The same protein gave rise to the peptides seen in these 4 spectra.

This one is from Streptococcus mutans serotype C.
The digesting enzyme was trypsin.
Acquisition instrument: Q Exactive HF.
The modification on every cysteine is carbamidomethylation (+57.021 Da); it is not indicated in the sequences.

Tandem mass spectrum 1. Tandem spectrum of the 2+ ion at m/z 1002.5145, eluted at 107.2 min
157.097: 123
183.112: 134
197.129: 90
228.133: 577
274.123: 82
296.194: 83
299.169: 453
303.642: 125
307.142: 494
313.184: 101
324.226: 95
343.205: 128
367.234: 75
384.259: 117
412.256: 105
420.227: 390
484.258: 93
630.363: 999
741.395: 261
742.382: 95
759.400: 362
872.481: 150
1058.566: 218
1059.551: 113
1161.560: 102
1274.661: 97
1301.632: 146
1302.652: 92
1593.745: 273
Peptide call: GVAALYQNEWIEPILCK (confidence 99%)
Fragment assignments: 307.142 = y2 +CK | 420.227 = y3 +L | 630.363 = y5 +PI | 759.400 = y6 +E | 872.481 = y7 +I | 1058.566 = y8 +W | 1301.632 = y10 +NE | 157.097 = b2 +GV | 228.133 = b3 +A | 299.169 = b4 +A | 412.256 = b5 +L | 741.395 = y6-H2O | 742.382 = y6-NH3 | 384.259 = a5 | 274.123 = int LC | 324.226 = int PIL | 484.258 = int PILC

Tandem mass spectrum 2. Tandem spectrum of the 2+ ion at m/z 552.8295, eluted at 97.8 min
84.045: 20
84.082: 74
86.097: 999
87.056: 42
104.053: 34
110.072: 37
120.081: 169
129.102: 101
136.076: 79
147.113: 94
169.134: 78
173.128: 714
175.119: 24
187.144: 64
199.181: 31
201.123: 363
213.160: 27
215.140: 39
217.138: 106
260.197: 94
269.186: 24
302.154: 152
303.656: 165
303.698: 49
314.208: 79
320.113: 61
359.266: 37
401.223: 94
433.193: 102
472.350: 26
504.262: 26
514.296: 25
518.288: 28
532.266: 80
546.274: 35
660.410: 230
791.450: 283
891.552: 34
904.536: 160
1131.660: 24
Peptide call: SLIMGMLVLK (confidence 99%)
Fragment assignments: 147.113 = y1 +K | 260.197 = y2 +L | 359.266 = y3 +V | 472.350 = y4 +L | 660.410 = y6 +GM | 791.450 = y7 +M | 904.536 = y8 +I | 201.123 = b2 +SL | 314.208 = b3 +I | 129.102 = y1-H2O | 173.128 = a2 | 213.160 = int LV | 302.154 = int IMG | 401.223 = int GMLV | 433.193 = int IMGM | 84.082 = immonium K-NH3 | 86.097 = immonium L/I | 104.053 = immonium M

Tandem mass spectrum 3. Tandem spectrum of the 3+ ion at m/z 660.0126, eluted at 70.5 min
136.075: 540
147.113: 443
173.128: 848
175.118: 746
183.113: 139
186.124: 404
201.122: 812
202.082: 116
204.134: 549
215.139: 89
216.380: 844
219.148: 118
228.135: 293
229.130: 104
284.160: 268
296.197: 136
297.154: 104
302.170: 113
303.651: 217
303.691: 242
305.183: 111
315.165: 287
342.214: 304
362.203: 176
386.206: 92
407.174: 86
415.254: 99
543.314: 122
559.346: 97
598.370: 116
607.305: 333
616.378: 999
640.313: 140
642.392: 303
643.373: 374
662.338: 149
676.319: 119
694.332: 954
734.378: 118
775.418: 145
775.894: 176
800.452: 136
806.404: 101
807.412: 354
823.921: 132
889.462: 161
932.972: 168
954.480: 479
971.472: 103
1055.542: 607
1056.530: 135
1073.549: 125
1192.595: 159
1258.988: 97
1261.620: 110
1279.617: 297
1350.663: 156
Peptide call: ISLNSLASHTFISGSTGTGK (confidence 99%)
Fragment assignments: 147.113 = y1 +K | 204.134 = y2 +G | 305.183 = y3 +T | 362.203 = y4 +G | 607.305 = y7 +GST | 694.332 = y8 +S | 807.412 = y9 +I | 954.480 = y10 +F | 1055.542 = y11 +T | 1192.595 = y12 +H | 1279.617 = y13 +S | 640.313 = y13++ | 1350.663 = y14 +A | 775.894 = y16++ +SL | 889.462 = y18++ +LN | 932.972 = y19++ +S | 201.122 = b2 +IS | 186.124 = y2-H2O | 676.319 = y8-H2O | 1261.620 = y13-H2O | 823.921 = y17-H2O++ | 183.113 = b2-H2O | 296.197 = b3-H2O | 173.128 = a2 | 202.082 = int NS | 228.135 = int LN | 297.154 = int SLN-H2O | 315.165 = int SLN

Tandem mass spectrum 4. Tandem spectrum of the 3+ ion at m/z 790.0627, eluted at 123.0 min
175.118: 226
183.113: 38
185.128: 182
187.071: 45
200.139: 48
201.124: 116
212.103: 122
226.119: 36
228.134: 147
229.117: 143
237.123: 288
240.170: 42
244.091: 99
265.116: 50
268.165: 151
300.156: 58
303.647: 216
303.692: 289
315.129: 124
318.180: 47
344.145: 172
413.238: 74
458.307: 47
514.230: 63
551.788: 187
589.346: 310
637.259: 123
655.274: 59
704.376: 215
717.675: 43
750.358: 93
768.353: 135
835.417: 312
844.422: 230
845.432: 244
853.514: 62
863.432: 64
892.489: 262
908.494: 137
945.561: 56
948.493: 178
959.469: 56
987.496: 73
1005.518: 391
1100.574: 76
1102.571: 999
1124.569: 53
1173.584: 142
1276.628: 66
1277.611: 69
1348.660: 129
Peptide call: TYGEGFIIADQAPGLMDMAVIR (confidence 99%)
Fragment assignments: 175.118 = y1 +R | 458.307 = y4 +AVI | 589.346 = y5 +M | 704.376 = y6 +D | 835.417 = y7 +M | 948.493 = y8 +L | 1005.518 = y9 +G | 1102.571 = y10 +P | 551.788 = y10++ | 265.116 = b2 +TY | 655.274 = b6 | 768.353 = b7 +I | 637.259 = b6-H2O | 863.432 = b8-H2O | 237.123 = a2 | 185.128 = int IA | 187.071 = int GE | 226.119 = int APG | 244.091 = int DQ | 268.165 = int PGL | 300.156 = int IAD | 315.129 = int ADQ | 318.180 = int GFI | 413.238 = int IIAD | 514.230 = int PGLMD

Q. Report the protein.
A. ATP-binding protein (SMU_683, Q8DV33).

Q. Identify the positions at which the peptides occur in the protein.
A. ISLNSLASHTFISGSTGTGK (624-643), SLIMGMLVLK (834-843), TYGEGFIIADQAPGLMDMAVIR (903-924), GVAALYQNEWIEPILCK (963-979).

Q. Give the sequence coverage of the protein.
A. 6% (69 of 1137 residues).